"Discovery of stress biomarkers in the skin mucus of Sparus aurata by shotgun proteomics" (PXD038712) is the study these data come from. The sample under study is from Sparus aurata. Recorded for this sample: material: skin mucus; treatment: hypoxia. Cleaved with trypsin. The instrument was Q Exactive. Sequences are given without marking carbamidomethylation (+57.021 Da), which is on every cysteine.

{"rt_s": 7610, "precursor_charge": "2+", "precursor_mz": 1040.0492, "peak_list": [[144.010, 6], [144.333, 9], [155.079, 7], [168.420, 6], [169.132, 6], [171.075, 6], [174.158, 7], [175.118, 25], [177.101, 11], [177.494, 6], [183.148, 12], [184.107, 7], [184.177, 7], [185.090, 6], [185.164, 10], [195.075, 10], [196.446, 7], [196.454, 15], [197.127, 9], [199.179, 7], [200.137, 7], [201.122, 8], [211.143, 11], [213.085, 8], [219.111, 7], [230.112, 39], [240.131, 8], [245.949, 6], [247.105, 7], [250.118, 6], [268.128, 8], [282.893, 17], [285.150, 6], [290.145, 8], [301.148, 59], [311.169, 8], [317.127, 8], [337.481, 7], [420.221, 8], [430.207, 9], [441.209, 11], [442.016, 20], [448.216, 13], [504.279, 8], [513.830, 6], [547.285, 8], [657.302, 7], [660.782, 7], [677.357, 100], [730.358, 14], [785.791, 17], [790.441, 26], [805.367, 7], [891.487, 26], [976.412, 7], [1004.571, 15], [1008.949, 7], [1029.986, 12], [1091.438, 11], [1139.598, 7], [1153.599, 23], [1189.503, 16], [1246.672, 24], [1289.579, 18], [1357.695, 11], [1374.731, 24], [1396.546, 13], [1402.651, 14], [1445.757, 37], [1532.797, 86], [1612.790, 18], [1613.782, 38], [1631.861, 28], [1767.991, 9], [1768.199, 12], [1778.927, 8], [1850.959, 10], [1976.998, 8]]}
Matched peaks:
* 677.357 = y5
* 1532.797 = y13
* 301.148 = b3
* 230.112 = b2
* 1445.757 = y12
* 1631.861 = y14
* 790.441 = y6
* 891.487 = y7
* 175.118 = y1
* 1374.731 = y11
* 1246.672 = y10
* 1004.571 = y8
* 448.216 = b4
* 183.148 = LP-CO internal
* 211.143 = LP internal
* 1357.695 = y11-NH3
* 430.207 = b4-H2O
* 1778.927 = y15
* 420.221 = a4
* 213.085 = b2-NH3
* 547.285 = b5
* 219.111 = AF internal
Proposed peptide: TQAFVSAQNQLTLPYLER
Match confidence: very high, 99%
PTMs: none | Monoisotopic mass: 2078.0797 Da | Precursor error: +2.0 ppm | Protein match: Prolyl endopeptidase (PREP, A0A671WEK2) | Organism: Sparus aurata | Measured neutral mass: 2078.084 Da